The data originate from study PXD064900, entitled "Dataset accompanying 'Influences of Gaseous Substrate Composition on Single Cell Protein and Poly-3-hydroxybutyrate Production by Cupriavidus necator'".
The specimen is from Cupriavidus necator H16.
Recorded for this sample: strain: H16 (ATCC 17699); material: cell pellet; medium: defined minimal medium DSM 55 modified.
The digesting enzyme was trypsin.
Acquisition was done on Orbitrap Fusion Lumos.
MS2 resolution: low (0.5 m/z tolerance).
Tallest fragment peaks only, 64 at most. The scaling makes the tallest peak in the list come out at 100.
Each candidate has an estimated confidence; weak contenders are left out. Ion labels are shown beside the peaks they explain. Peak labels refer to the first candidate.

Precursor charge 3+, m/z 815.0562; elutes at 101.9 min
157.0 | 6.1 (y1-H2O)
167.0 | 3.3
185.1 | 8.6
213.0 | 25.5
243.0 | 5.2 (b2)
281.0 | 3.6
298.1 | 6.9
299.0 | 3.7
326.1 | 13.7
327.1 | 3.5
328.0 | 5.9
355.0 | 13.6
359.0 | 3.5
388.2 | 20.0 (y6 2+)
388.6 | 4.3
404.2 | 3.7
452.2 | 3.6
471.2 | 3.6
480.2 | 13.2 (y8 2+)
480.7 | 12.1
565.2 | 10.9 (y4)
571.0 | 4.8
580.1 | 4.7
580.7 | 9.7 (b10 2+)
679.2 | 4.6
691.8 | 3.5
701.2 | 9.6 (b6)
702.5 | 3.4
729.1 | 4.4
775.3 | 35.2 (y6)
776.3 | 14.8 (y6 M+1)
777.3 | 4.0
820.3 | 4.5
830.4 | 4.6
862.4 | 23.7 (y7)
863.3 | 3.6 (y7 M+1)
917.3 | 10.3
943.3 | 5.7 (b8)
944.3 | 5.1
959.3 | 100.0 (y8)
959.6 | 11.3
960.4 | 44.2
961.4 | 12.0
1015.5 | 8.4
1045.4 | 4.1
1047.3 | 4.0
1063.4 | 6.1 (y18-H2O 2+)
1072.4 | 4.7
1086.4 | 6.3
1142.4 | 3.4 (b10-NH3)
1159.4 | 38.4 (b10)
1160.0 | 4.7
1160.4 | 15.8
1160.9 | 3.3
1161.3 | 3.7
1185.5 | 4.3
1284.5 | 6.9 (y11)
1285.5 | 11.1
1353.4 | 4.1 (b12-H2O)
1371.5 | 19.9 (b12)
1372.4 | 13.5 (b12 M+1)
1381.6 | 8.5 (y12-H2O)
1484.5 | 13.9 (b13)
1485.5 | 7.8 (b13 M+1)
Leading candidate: IEGYHTNQTDPDLPSPLFNER
Est. probability: 90%
Modified residues: none
Error: +0.7 ppm
Matched intensity: 55%
Bond coverage: 9 of 20
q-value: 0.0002
Taxon: Cupriavidus necator
Precursor neutral mass: 2442.147 Da
Order not fixed by the main ion series: I1-E2, G3-T6, N7-Q8, T9-D10, P11-D12, P16-L17, F18-R21